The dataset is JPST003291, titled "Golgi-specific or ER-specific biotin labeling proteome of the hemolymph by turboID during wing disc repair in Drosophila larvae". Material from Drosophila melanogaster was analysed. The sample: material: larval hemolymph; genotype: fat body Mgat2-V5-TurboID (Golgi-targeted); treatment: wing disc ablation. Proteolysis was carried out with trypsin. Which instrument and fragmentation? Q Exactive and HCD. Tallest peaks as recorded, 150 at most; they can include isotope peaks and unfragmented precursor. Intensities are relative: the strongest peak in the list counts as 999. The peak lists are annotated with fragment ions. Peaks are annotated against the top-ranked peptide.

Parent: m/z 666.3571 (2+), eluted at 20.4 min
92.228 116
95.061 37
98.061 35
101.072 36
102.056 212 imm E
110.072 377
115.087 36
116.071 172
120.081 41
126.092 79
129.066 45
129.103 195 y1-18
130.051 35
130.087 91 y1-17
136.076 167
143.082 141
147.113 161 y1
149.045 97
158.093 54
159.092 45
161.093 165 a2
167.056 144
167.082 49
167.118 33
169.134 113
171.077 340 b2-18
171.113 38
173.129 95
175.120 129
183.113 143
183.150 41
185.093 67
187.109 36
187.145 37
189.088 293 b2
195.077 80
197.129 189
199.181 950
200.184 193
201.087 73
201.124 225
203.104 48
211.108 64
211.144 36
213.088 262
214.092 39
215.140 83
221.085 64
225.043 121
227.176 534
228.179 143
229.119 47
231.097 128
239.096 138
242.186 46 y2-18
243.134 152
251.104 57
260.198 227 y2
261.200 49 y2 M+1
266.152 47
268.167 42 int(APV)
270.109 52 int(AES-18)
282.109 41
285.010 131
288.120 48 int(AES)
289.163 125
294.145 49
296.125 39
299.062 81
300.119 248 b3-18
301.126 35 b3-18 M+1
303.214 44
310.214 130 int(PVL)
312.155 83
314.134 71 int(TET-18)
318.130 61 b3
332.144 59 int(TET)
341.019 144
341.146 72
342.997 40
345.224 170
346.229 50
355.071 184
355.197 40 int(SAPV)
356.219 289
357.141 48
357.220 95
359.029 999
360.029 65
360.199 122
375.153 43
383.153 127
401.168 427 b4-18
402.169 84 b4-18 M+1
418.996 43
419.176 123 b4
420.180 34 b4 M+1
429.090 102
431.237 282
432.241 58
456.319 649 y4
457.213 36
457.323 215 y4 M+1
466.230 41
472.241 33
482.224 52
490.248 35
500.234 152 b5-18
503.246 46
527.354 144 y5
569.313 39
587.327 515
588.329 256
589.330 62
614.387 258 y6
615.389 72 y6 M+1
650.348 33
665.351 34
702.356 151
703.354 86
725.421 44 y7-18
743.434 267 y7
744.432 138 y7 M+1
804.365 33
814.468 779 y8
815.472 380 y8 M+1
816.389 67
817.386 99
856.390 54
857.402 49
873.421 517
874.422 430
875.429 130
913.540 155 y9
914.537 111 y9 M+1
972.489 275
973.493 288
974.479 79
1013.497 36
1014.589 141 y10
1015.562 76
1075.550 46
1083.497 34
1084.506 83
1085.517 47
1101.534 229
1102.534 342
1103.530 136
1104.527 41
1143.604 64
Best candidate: STETVAESAPVLK - 0.99
Monoisotopic mass: 1330.6980 Da
Mass error: +1.2 ppm
Explained intensity: 32%
Stretches of unproven order: S1-T2, P10-V11